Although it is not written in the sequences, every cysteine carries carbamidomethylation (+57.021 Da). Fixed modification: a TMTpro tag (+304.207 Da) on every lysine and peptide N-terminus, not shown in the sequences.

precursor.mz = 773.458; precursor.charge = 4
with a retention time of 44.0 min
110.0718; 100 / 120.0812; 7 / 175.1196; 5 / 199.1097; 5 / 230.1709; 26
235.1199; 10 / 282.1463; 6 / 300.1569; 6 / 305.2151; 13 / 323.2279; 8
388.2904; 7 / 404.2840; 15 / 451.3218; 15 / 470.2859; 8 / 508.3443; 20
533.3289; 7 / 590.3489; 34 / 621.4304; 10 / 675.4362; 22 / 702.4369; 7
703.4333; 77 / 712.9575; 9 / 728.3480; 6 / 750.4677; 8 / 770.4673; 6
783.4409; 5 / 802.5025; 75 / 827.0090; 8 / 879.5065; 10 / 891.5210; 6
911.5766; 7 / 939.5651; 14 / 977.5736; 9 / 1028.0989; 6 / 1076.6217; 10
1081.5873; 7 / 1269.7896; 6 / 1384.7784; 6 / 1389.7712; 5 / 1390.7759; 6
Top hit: VEGIVHPTTAEIDLKEEIGK
ID confidence: 0.99
Other possibilities: none in contention
PTMs: only the fixed ones
Monoisotopic mass: 3089.7794 Da
Order not shown by the fragments: T9-A10, L14-K15
Assigned peaks:
110.0718	H immonium
199.1097	int(PT)
235.1199	int(HP)
282.1463	int(EGI-H2O)
300.1569	int(EGI)
305.2151	cleaved tag
404.2840	b1
451.3218	y1
470.2859	b6^2+
508.3443	y2
533.3289	b2
590.3489	b3
621.4304	y3
675.4362	a4
703.4333	b4
712.9575	y7^2+
750.4677	y4
770.4673	y8^2+
802.5025	b5
827.0090	y9^2+
879.5065	y5
891.5210	y10^2+
939.5651	b6
977.5736	y12^2+
1028.0989	y13^2+
1076.6217	y14^2+

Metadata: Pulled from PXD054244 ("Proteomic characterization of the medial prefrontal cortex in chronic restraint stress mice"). Species: Mus musculus. Experimental condition: material: medial prefrontal cortex. The protease here was trypsin. The peptides were measured on Orbitrap Fusion Lumos.